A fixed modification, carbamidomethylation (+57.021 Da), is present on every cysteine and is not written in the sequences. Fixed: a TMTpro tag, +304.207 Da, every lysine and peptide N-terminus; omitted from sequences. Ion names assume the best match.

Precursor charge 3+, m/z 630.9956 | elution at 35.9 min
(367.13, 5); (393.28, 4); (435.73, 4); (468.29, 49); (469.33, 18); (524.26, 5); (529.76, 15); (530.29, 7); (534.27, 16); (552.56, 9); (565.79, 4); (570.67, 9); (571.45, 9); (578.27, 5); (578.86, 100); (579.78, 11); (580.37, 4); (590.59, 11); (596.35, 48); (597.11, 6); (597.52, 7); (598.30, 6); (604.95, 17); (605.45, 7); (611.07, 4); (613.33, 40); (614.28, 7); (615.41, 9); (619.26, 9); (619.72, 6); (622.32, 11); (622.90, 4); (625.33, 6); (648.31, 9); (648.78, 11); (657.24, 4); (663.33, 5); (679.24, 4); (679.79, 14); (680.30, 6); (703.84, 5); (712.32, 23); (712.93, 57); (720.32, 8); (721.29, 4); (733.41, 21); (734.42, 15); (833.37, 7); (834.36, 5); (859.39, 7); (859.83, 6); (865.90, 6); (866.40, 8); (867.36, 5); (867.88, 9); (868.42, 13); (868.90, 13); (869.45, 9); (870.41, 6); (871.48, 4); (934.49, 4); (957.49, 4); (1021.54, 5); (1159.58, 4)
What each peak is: 468.29 -> y4, 596.35 -> y5, 712.32 -> b11++, 733.41 -> y6, 469.33 -> y4 13C, 534.27 -> b3, 529.76 -> y9++, 679.79 -> y12++, 648.78 -> b10++, 720.32 -> b5, 833.37 -> b6, 1021.54 -> b8, 663.33 -> b4, 721.29 -> b5 13C, 435.73 -> y7++, 934.49 -> b7, 957.49 -> y8
Matches: {"GGDEGLTSHHQPPVR": "almost certain, 99%"}
Formula: C74[13C]7H128N24[15N]2O26
Calculated monoisotopic mass: 1889.9669 Da
Precursor mass error: -1.0 ppm
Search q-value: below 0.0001
Precursor neutral mass: 1889.965 Da
Stretches of unproven order: G1-D3, P12-R15

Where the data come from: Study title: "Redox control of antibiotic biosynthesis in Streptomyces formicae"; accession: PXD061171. Species sampled: Streptomyces formicae. Sample details: material: whole-cell biomass; medium: SFM agar; time: 5 days growth. The protein sample was treated with trypsin for digestion. The peptide ions were fragmented by CID; the mass spectrometer was Orbitrap Eclipse. The fragment scans are low resolution (about ±0.5 m/z).